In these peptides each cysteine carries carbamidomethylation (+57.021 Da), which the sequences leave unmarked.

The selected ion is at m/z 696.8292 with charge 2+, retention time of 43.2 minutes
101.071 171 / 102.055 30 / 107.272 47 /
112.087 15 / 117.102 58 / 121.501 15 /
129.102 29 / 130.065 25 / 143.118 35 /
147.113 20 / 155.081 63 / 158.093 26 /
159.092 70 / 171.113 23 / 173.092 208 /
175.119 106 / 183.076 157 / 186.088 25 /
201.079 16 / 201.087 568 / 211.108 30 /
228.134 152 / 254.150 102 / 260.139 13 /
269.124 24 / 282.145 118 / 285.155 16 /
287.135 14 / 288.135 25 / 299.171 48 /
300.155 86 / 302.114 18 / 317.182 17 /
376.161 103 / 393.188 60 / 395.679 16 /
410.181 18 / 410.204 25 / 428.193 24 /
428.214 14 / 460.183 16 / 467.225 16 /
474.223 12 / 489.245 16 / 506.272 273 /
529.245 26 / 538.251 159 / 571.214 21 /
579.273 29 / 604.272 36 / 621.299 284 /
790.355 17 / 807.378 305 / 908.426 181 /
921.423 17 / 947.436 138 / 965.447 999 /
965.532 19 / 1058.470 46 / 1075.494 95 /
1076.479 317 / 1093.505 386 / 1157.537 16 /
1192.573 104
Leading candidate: EAVQGTWDLW[+31.9898]R
Confidence in the match: high, 90%
Modifications: dioxidation on W10 | Molecular formula: C62H89N17O20 | Calculated mass: 1391.6470 Da | Precursor error: -2.2 ppm | Explained intensity: 90% | Protein's organism: Mus musculus | Neutral mass: 1391.644 Da
Ion assignments: 101.07 [Q immonium]; 102.06 [a(1)]; 112.09 [R-NH3 immonium]; 143.12 [AV-CO internal]; 158.09 [y(1)-NH3]; 159.09 [W immonium]; 171.11 [AV internal]; 173.09 [a(2)]; 175.12 [y(1)]; 183.08 [b(2)-H2O]; 186.09 [QG internal]; 201.09 [b(2)]; 228.13 [VQ internal]; 260.14 [TW-CO internal]; 269.12 [QGT-H2O internal]; 282.15 [b(3)-H2O]; 285.16 [VQG internal]; 287.14 [QGT internal]; 288.14 [TW internal]; 299.17 [AVQ internal]; 300.16 [b(3)]; 302.11 [WD internal]; 376.16 [y(2)-NH3]; 393.19 [y(2)]; 395.68 [y(5)-NH3++]; 410.20 [b(4)-H2O]; 428.21 [b(4)]; 460.18 [GTWD internal]; 467.23 [b(5)-H2O]; 474.22 [y(7)-H2O++]; 489.25 [y(3)-NH3]; 506.27 [y(3)]; 538.25 [y(8)-H2O++]; 604.27 [y(4)-NH3]; 621.30 [y(4)]; 790.36 [y(5)-NH3]; 807.38 [y(5)]; 908.43 [y(6)]; 947.44 [y(7)-H2O]; 965.45 [y(7)]; 1075.49 [y(8)-H2O]; 1076.48 [y(8)-NH3]; 1093.51 [y(8)]; 1192.57 [y(9)]

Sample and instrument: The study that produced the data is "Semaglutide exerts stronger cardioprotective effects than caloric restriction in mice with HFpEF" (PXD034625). Species of origin: Mus musculus. Proteins from plasma digested with trypsin, peptides fractionated offline (Dionex Ultimate 3000), separated by Easy-nLC 1200 and measured on Orbitrap Exploris 480 or Q Exactive HF; DDA library runs, DIA for samples. The sample: material: blood plasma. Enzymatic digestion was performed using trypsin. Ion dissociation was performed by HCD.